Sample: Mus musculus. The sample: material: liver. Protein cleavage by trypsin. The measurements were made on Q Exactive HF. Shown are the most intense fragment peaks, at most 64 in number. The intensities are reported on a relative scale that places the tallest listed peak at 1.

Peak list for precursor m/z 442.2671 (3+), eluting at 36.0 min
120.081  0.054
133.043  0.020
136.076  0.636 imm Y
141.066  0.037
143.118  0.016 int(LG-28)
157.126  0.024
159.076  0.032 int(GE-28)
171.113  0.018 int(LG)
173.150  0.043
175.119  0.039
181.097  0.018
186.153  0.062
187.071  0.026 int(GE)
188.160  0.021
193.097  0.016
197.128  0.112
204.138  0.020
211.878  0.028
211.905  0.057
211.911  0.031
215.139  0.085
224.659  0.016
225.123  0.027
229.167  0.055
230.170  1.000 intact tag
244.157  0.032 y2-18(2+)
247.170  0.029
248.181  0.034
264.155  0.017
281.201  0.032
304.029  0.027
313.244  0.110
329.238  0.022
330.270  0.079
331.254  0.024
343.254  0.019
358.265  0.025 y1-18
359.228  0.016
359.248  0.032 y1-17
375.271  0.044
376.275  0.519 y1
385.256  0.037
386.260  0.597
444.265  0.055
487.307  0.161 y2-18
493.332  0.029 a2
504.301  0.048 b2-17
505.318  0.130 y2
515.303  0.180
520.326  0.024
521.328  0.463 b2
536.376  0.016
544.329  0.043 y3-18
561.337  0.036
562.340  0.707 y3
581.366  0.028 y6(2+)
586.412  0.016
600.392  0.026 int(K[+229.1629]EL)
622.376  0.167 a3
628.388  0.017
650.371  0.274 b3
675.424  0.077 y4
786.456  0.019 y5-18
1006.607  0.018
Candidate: YK[+229.1629]ELGEK[+229.1629]
Confidence: almost certain, 99%
Runners-up: none
Elemental formula: C55[13C]8H103N11[15N]2O17
Calculated monoisotopic mass: 1323.7804 Da
Mass error: -0.7 ppm
Explained intensity: 67%
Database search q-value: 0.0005
Precursor neutral mass: 1323.779 Da